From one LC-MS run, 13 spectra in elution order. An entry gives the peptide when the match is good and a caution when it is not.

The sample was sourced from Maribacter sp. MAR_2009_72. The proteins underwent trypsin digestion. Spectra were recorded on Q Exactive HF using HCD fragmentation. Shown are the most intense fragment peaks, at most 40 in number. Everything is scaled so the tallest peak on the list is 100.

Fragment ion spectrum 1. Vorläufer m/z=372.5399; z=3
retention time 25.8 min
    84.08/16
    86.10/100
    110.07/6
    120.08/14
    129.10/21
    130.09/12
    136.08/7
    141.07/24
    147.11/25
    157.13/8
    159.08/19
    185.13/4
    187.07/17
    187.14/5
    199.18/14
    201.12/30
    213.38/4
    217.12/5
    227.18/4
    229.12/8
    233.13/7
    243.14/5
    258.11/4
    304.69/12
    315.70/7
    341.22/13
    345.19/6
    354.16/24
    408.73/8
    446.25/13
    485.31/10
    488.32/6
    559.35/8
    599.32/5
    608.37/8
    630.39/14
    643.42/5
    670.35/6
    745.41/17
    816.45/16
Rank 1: ADIADAANKVK
Reliability: 99%
Alternatives: none close
Assignments: {"y1": 147.11, "y4": 488.32, "y5": 559.35, "y6": 630.39, "y6^2": 315.70, "y7": 745.41, "y8": 816.45, "y8^2": 408.73, "b2": 187.07, "y1-18": 129.10, "y1-17": 130.09, "a2": 159.08, "internal IA-28": 157.13, "internal IA": 185.13, "internal DI-28": 201.12, "internal DI": 229.12, "internal NK": 243.14, "internal ADA": 258.11, "immonium K-17": 84.08, "immonium L/I": 86.10}

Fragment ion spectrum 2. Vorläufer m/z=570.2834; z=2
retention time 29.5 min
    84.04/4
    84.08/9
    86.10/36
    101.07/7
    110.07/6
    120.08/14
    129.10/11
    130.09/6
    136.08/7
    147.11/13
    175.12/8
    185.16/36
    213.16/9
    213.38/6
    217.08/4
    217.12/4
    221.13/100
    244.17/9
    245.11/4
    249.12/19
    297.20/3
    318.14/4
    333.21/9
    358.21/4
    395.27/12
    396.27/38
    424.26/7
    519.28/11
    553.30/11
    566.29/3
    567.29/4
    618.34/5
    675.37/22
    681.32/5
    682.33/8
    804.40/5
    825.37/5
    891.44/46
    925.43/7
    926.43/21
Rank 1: TFSEGVGESVK
Reliability: 99%
Alternatives: none close
Assignments: {"y1": 147.11, "y3": 333.21, "y5": 519.28, "y6": 618.34, "y7": 675.37, "y8": 804.40, "y9": 891.44, "b2": 249.12, "y1-18": 129.10, "y1-17": 130.09, "b3-18": 318.14, "a2": 221.13, "internal SE": 217.08, "immonium E-18": 84.04, "immonium K-17": 84.08, "immonium F": 120.08}

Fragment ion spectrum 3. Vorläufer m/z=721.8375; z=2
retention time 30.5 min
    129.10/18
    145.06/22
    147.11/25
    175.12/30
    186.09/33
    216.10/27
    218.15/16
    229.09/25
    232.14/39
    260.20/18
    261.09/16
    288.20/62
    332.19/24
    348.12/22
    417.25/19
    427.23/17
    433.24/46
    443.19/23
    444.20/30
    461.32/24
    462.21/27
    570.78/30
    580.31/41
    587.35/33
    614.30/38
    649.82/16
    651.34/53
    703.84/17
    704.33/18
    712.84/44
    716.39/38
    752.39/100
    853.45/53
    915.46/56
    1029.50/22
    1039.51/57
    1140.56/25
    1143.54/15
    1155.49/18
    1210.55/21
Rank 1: ANNNNYTAFTNAK
Reliability: 99%
Alternatives: none close
Assignments: {"y1": 147.11, "y2": 218.15, "y3": 332.19, "y4": 433.24, "y5": 580.31, "y6": 651.34, "y7": 752.39, "y8": 915.46, "y9": 1029.50, "y10": 1143.54, "b2": 186.09, "y1-18": 129.10}

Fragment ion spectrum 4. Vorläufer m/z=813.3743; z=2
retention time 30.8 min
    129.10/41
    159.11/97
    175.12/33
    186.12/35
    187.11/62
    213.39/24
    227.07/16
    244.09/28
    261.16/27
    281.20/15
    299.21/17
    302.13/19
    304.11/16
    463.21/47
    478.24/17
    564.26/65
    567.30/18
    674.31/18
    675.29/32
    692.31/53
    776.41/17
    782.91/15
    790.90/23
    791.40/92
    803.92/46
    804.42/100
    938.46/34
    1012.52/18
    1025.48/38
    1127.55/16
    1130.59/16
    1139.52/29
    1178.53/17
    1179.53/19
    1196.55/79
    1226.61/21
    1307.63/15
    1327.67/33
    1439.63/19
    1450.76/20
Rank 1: SVDQGNSFVQTSDNK
Reliability: 99%
Alternatives: none close
Assignments: {"y2": 261.16, "y4": 463.21, "y5": 564.26, "y6": 692.31, "y7": 791.40, "y8": 938.46, "y9": 1025.48, "y10": 1139.52, "y11": 1196.55, "y13": 1439.63, "b2": 187.11, "b3": 302.13, "y1-18": 129.10, "y6-18": 674.31, "y6-17": 675.29, "y11-18": 1178.53, "y11-17": 1179.53, "a2": 159.11, "internal DQ": 244.09}

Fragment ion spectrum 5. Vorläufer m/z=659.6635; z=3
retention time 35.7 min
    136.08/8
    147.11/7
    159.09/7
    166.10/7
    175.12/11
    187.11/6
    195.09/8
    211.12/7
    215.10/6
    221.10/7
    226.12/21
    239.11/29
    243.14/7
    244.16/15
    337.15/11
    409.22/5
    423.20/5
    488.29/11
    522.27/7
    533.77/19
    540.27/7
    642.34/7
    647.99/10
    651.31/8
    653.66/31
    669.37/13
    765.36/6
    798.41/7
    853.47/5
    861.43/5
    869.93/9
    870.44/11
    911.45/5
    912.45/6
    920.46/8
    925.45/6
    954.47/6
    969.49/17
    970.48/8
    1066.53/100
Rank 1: HTTTVENKPGNEFLFSR
Reliability: 99%
Alternatives: none close
Assignments: {"y1": 175.12, "y3": 409.22, "y5": 669.37, "y6": 798.41, "y7": 912.45, "y8": 969.49, "y9": 1066.53, "y9^2": 533.77, "y15^2": 869.93, "y16^2": 920.46, "b2": 239.11, "b5": 540.27, "b8": 911.45, "y15-17^2": 861.43, "b2-18": 221.10, "b4-18": 423.20, "b5-18": 522.27, "b6-18": 651.31, "b7-18": 765.36, "a2": 211.12, "prec-18^3": 653.66, "internal NK": 243.14, "y15^2 isotope": 870.44}

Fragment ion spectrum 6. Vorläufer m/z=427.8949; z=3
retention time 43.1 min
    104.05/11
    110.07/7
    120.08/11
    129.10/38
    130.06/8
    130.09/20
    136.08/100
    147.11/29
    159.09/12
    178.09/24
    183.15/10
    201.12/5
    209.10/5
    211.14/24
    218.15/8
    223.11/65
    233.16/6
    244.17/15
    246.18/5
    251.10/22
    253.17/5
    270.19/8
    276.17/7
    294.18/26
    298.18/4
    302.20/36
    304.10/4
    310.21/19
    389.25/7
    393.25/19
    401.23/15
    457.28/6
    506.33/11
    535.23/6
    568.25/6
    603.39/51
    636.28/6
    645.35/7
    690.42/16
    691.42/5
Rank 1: KFIWDM[Oxidation]QAVK
Reliability: 90%
Alternatives: none close
Assignments: {"y1": 147.11, "y2": 246.18, "b2": 276.17, "b3": 389.25, "y1-18": 129.10, "y1-17": 130.09, "immonium M": 104.05, "immonium F": 120.08, "immonium W": 159.09}
Looks chimeric with: YSPLVFK, 2+, precursor 427.24. Ions: b2 251.10, y2 294.18, y3 393.25, y4 506.33, y5 603.39, y6 690.42

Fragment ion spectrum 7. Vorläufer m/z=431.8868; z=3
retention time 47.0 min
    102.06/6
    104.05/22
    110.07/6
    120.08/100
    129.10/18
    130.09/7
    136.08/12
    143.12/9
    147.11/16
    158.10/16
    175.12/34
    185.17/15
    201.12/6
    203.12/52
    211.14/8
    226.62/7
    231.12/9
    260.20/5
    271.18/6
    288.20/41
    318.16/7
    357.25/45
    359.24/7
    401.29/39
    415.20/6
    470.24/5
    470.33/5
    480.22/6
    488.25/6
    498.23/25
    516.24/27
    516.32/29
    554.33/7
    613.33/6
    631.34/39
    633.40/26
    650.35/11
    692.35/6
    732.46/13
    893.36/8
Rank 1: ERETFDDLIR
Reliability: 99%
Alternatives: none close
Assignments: {"y1": 175.12, "y2": 288.20, "y3": 401.29, "y4": 516.32, "y5": 631.34, "b3": 415.20, "b4": 516.24, "b7": 893.36, "y2-17": 271.18, "y5-18": 613.33, "b4-18": 498.23, "a1": 102.06, "a4": 488.25, "immonium F": 120.08}

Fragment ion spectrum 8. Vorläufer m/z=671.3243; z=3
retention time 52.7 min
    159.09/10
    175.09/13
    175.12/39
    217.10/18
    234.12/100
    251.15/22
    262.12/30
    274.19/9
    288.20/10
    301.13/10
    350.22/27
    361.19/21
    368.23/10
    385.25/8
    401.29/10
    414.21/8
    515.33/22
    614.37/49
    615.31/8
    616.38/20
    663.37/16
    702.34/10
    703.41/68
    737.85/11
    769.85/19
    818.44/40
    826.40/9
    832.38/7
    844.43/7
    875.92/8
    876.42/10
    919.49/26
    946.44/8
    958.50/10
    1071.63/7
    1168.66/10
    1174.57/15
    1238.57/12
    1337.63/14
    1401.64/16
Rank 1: NFVLHYGDM[Oxidation]TDSTNLIR
Reliability: 99%
Alternatives: none close
Assignments: {"y1": 175.12, "y2": 288.20, "y3": 401.29, "y4": 515.33, "y5": 616.38, "y6": 703.41, "y7": 818.44, "y8": 919.49, "y11": 1238.57, "y12": 1401.64, "y13^2": 769.85, "y14^2": 826.40, "y15^2": 875.92, "b2": 262.12, "b3": 361.19, "b8": 946.44, "y11-64": 1174.57, "y12-64": 1337.63, "y13-64^2": 737.85, "a2": 234.12, "internal LH": 251.15, "internal HY": 301.13, "internal VLH": 350.22, "internal LHY": 414.21, "y15^2 isotope": 876.42}

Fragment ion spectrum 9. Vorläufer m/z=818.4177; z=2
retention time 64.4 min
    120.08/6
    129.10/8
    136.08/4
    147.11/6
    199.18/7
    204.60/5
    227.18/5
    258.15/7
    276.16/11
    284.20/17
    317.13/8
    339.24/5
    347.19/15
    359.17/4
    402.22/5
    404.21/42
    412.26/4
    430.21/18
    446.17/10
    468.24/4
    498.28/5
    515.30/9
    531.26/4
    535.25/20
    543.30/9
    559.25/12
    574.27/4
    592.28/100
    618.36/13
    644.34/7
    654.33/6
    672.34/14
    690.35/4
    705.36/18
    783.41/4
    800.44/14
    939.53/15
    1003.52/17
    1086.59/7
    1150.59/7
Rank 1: AAETLFPTVVGM[Oxidation]IDR
Reliability: 60%
Alternatives: none close
Assignments: {"y9": 1003.52, "y10": 1150.59, "b11": 1086.59, "y9-64": 939.53, "b5-18": 468.24, "immonium F": 120.08}

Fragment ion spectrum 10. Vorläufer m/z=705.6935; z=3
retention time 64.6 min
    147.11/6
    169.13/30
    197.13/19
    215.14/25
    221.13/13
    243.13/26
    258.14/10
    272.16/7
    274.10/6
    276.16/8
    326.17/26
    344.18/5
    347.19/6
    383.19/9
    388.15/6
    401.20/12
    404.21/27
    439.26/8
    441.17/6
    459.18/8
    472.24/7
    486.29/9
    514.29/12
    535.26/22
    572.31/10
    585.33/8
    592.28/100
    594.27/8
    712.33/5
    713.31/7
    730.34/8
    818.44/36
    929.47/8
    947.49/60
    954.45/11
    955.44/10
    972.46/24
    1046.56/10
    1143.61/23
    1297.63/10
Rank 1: IETGIANTGDPVEIIGMGAEK
Reliability: 99%
Alternatives: none close
Assignments: {"y1": 147.11, "y2": 276.16, "y3": 347.19, "y4": 404.21, "y5": 535.26, "y6": 592.28, "y8": 818.44, "y9": 947.49, "y10": 1046.56, "y11": 1143.61, "y11^2": 572.31, "b2": 243.13, "b3": 344.18, "b4": 401.20, "b5": 514.29, "b6": 585.33, "b10": 972.46, "b13": 1297.63, "y2-18": 258.14, "y9-18": 929.47, "b3-18": 326.17, "b4-18": 383.19, "b10-18": 954.45, "b10-17": 955.44, "a2": 215.14, "a5": 486.29, "internal PV-28": 169.13, "internal PV": 197.13, "internal TGI": 272.16, "internal TGD": 274.10, "internal NTGD": 388.15, "internal PVEI": 439.26}

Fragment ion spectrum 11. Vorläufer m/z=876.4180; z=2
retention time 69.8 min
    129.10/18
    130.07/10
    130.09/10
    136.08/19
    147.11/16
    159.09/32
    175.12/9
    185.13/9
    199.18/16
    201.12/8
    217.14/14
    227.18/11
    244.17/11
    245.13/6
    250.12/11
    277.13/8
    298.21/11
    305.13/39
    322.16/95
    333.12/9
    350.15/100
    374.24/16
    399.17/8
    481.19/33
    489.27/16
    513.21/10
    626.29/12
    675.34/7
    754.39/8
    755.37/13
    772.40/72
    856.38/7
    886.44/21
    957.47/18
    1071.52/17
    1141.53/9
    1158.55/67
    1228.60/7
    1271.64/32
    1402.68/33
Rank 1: WYMISNANPWDNLK
Reliability: 99%
Alternatives: none close
Assignments: {"y1": 147.11, "y3": 374.24, "y4": 489.27, "y5": 675.34, "y6": 772.40, "y7": 886.44, "y8": 957.47, "y9": 1071.52, "y10": 1158.55, "y11": 1271.64, "y12": 1402.68, "b2": 350.15, "b3": 481.19, "y1-18": 129.10, "y1-17": 130.09, "y6-18": 754.39, "y6-17": 755.37, "y10-17": 1141.53, "a2": 322.16, "internal IS": 201.12, "internal MI-28": 217.14, "internal MI": 245.13, "internal PWD": 399.17, "internal NPWD": 513.21, "internal PWDNL": 626.29, "immonium Y": 136.08, "immonium W": 159.09}

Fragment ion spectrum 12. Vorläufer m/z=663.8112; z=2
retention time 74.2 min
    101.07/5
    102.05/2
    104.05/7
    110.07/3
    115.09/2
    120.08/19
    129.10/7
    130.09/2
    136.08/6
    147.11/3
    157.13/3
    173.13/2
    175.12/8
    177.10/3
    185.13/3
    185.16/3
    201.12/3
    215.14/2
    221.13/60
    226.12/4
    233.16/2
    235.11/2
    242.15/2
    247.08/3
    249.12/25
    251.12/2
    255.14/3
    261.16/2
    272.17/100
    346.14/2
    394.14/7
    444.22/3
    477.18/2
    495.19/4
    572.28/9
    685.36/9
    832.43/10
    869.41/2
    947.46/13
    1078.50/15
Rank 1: TFMDFLQGDPR
Reliability: 99%
Alternatives: none close
Assignments: {"y1": 175.12, "y2": 272.17, "y4": 444.22, "y5": 572.28, "y6": 685.36, "y7": 832.43, "y8": 947.46, "y9": 1078.50, "b2": 249.12, "b4": 495.19, "y2-17": 255.14, "b4-18": 477.18, "a2": 221.13, "internal FL-28": 233.16, "internal LQ": 242.15, "internal MD": 247.08, "internal FL": 261.16, "internal FMD": 394.14, "immonium Q": 101.07, "immonium M": 104.05, "immonium F": 120.08}

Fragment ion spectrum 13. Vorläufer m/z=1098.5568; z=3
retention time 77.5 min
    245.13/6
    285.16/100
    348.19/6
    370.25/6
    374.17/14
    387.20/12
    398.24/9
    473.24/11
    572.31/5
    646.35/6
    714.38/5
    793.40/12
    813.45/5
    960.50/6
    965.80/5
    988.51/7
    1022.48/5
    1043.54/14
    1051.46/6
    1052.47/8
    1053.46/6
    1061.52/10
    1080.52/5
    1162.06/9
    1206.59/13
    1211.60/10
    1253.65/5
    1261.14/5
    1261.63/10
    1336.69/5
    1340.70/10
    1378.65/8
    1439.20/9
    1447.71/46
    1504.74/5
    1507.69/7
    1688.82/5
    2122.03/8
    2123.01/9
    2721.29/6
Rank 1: RTDDLIVTEPLSPSTGFQFTQSNIGQISNK
Reliability: 90%
Alternatives: none close
Assignments: {"y3": 348.19, "y6": 646.35, "y9": 960.50, "y12": 1336.69, "b6": 714.38, "b7": 813.45, "b9": 1043.54, "b11": 1253.65, "b12": 1340.70, "y5-17": 572.31, "y13-17": 1447.71, "internal NIG": 285.16}